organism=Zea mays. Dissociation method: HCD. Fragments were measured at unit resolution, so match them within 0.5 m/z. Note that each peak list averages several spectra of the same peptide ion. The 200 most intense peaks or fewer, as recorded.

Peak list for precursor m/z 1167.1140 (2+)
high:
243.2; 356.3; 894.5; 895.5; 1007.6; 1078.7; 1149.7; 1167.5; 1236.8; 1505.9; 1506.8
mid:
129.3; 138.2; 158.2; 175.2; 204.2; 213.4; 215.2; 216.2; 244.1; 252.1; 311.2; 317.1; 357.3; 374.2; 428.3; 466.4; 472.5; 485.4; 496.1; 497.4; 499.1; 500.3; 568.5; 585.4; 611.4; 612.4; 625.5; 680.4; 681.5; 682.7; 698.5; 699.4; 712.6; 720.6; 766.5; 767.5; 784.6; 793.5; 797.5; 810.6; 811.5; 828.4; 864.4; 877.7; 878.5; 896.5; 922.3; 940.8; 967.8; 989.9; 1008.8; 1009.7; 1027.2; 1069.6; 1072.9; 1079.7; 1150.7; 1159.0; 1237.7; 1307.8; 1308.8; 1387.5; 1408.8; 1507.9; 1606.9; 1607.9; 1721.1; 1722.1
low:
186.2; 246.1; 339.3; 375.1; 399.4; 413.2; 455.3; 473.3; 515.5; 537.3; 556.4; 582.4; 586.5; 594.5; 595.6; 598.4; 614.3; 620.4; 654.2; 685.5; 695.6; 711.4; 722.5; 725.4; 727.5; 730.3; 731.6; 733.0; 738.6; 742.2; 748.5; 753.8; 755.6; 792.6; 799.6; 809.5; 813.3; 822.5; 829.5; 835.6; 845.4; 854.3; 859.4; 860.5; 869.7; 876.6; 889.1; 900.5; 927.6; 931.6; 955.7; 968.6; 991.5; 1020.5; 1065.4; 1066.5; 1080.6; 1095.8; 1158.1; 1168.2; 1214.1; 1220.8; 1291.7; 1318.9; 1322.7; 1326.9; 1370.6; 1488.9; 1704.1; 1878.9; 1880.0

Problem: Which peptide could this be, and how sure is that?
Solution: IEIVGTNTPTASAALPVSNGGHAR
How sure: 99%

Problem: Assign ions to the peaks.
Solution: 158.2: y1-NH3, 175.2: y1, 215.2: a2, 243.2: b2, 246.1: y2, 356.3: b3, 455.3: b4, 497.4: y5, 585.4: a6, 611.4: y6, 680.4: y7-H2O, 681.5: y7-NH3, 698.5: y7, 727.5: b7, 797.5: y8, 810.6: b8-H2O, 828.4: b8, 829.5: b8 isotope, 876.6: y9-H2O, 894.5: y9, 895.5: y9 isotope, 1007.6: y10, 1008.8: y10 isotope, 1069.6: a11, 1078.7: y11, 1149.7: y12, 1150.7: y12 isotope, 1159.0: precursor-NH3++, 1236.8: y13, 1307.8: y14, 1308.8: b14-H2O, 1408.8: y15, 1488.9: y16-NH3, 1505.9: y16, 1506.8: y16 isotope, 1606.9: y17, 1607.9: a17, 1721.1: y18, 1722.1: y18 isotope

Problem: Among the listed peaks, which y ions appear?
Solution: y1, y2, y5, y6, y7, y8, y9, y10, y11, y12, y13, y14, y15, y16, y17 and y18.

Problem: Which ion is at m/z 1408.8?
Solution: The peak at m/z 1408.8 is y15: the last 15 residues (TASAALPVSNGGHAR), charge 1+.

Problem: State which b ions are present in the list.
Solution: b2, b3, b4, b7 and b8.